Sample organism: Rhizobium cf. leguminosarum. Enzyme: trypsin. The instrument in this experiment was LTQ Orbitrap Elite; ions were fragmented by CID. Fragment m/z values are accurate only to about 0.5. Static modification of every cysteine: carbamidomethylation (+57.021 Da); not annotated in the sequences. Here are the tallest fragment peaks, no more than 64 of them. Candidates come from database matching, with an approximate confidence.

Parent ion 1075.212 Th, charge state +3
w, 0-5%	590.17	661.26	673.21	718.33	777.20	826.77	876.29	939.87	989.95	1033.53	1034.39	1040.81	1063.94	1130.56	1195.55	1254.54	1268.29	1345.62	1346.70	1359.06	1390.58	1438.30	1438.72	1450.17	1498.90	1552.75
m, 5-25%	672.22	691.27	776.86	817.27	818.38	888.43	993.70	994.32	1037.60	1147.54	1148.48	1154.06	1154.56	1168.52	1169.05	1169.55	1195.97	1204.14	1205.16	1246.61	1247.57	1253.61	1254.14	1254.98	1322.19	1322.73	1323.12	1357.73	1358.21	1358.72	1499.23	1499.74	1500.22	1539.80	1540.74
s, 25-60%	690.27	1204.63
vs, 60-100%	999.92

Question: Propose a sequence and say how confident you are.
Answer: NLPGQAHVAPFSGLYYYVVNSQKPPFSDK
P(correct): 99%

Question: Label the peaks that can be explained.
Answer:
999.92  y27 3+
690.27  y6
1169.05  y20 2+
1322.19  y23 2+
691.27  y6 isotope
1147.54  y10
1037.60  y18-H2O 2+ or y28 3+
888.43  b9
817.27  b8
1253.61  y22 2+
1246.61  y11
1247.57  y11 isotope
1148.48  y10 isotope
1357.73  y24 2+
776.86  b15 2+
1498.90  y27 2+
1033.53  y9
1450.17  y26 2+
1438.30  b26 2+
939.87  b17 2+
1345.62  y12
1552.75  b15
718.33  b7

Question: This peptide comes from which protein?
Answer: Peptide ABC transporter substrate-binding protein (A4A59_30785, A0A154IB20, Rhizobium leguminosarum), residues 270 to 298 (shared; other genes: 20).

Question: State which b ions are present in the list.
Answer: b7, b8, b9, b15, b17 and b26.

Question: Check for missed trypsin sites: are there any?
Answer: It has none.